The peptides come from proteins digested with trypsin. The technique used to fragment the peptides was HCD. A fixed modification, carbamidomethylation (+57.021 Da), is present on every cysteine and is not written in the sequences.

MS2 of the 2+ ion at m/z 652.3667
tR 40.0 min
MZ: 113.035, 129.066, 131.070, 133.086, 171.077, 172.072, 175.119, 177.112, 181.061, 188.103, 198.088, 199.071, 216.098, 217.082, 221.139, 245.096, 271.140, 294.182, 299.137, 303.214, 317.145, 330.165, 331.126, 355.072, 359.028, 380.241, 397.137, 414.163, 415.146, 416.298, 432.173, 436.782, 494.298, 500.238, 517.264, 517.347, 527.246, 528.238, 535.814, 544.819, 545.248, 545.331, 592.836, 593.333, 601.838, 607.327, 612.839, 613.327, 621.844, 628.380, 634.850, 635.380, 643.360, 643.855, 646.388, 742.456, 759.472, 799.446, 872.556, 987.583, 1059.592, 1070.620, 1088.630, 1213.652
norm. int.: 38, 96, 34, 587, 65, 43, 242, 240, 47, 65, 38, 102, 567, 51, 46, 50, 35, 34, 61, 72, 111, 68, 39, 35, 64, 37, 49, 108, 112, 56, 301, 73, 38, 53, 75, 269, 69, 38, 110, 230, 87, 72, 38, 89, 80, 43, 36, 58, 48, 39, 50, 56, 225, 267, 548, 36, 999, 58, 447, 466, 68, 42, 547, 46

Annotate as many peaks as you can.
y1: 175.119
a2: 188.103
b2-H2O: 198.088
b2-NH3: 199.071
b2: 216.098
TD internal: 217.082
b3-H2O: 299.137
y2: 303.214
b3: 317.145
TDI internal: 330.165
NTD internal: 331.126
y6²⁺: 380.241
b4-H2O: 414.163
b4-NH3: 415.146
y3: 416.298
b4: 432.173
y7²⁺: 436.782
y8²⁺: 494.298
y4: 517.347
b5-H2O: 527.246
y9-H2O²⁺: 535.814
y9²⁺: 544.819
y10-H2O²⁺: 592.836
y10-NH3²⁺: 593.333
y10²⁺: 601.838
y5-H2O: 628.380
p-H2O²⁺: 643.360
p-NH3²⁺: 643.855
y5: 646.388
y6: 759.472
y7: 872.556
y8: 987.583
y9-H2O: 1070.620
y9: 1088.630

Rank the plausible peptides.
1. TNTDILETLKR, almost certain

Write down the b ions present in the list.
b2, b3 and b4.

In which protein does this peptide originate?
Myocyte-specific enhancer factor 2B (MEF2B, Q02080), residues 80 to 90.

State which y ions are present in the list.
y1, y2, y3, y4, y5, y6, y7, y8, y9 and y10.